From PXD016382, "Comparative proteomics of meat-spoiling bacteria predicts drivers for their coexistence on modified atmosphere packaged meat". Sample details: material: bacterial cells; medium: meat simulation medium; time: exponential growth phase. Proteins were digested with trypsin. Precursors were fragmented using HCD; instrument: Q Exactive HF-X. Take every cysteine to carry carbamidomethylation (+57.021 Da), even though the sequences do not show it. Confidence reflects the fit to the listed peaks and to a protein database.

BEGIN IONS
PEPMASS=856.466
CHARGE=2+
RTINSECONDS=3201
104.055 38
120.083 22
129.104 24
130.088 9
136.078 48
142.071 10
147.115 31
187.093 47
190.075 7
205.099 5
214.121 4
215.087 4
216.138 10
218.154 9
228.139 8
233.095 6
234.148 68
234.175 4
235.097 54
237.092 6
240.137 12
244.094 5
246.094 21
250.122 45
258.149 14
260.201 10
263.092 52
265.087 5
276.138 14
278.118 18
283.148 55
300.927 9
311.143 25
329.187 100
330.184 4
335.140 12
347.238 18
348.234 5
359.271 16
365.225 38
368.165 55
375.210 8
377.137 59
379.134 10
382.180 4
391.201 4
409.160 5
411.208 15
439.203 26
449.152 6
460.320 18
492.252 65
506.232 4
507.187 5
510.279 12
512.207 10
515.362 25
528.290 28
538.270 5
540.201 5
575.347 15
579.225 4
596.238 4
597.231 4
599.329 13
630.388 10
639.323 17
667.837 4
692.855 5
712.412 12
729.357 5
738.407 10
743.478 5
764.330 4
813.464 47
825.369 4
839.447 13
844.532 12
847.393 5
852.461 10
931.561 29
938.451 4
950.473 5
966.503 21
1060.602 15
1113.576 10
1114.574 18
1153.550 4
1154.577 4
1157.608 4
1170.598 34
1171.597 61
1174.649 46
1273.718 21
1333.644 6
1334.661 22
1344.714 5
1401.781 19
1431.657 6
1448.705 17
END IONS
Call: YFGAVNESTIDGVVIK
Posterior probability: 90%
Mods: none
Bond coverage: 13 of 15
Precursor neutral mass: 1710.917 Da
Ions assigned:
ion	m/z
imm. F	120.083
y1-H2O	129.104
y1-NH3	130.088
imm. Y	136.078
y1	147.115
internal-GAV	228.139
y2	260.201
internal-FGA	276.138
a2	283.148
b2	311.143
y3	359.271
b3	368.165
internal-FGAV	375.210
a4	411.208
b4	439.203
a5	510.279
y5	515.362
b5	538.270
y6	630.388
y7	743.478
b7-NH3	764.330
y8	844.532
y9	931.561
y10	1060.602
y11	1174.649
y12	1273.718
y14	1401.781